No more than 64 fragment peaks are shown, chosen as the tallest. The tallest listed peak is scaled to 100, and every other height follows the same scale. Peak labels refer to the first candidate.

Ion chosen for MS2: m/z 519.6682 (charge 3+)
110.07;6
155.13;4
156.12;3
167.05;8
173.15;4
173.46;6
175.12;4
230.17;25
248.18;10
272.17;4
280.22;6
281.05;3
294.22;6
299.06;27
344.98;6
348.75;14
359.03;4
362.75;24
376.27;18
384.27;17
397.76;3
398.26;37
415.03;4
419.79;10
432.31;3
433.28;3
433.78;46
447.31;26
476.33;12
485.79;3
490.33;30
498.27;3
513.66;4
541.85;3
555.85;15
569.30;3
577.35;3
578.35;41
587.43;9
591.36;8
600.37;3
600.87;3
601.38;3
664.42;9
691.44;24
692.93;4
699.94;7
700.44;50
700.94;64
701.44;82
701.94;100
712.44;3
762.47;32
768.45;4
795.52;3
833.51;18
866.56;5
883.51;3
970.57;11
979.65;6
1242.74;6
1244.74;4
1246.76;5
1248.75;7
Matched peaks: y1 +K[+229.1629] = 376.27 | y2 +A = 447.31 | y3 +M = 578.35 | y4 +I = 691.44 | y5 +A = 762.47 | y6 +A = 833.51 | y7 +H = 970.57 | y7^2 = 485.79 | b1 +[+229.1629]-K[+229.1629] = 587.43 | b1^2 = 294.22 | b2^2 +H = 362.75 | b3 +A = 795.52 | b3^2 = 398.26 | b4 +A = 866.56 | b4^2 = 433.78 | b5 +I = 979.65 | b5^2 = 490.33 | b6^2 +M = 555.85 | b7^2 +A = 591.36 | parent-18^3 = 513.66 | imm(H) = 110.07 | intact tag = 230.17
Match: [+229.1629]-K[+229.1629]HAAIMAK[+229.1629]
Conf.: 99%
Mods: a TMT 6/10/11-plex tag on the N-terminus, a TMT 6/10/11-plex tag on K1 and a TMT 6/10/11-plex tag on K8 | Molecular formula: C62[13C]12H128N15[15N]3O15S | Calculated mass: 1555.9841 Da | Mass error: -0.8 ppm | Matched intensity: 43% | Bond coverage: 7 of 7 | Source protein: Uncharacterized protein (CTHT_0055110, G0SBX2) | Position in protein: 226-233 | Taxon: Chaetomium thermophilum | Measured neutral mass: 1555.983 Da | Order not shown by the fragments: none

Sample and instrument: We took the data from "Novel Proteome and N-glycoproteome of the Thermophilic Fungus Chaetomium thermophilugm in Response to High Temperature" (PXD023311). Origin (species): Thermochaetoides thermophila. Recorded for this sample: strain: CGMCC 3.17990; material: mycelium; medium: CCM medium; time: 3 days growth; temperature: 30, 50 and 55 °C mixed in one TMT set; fraction: 13. Digestion: trypsin. The fragmentation method was HCD, and the measurements were made on Q Exactive Plus.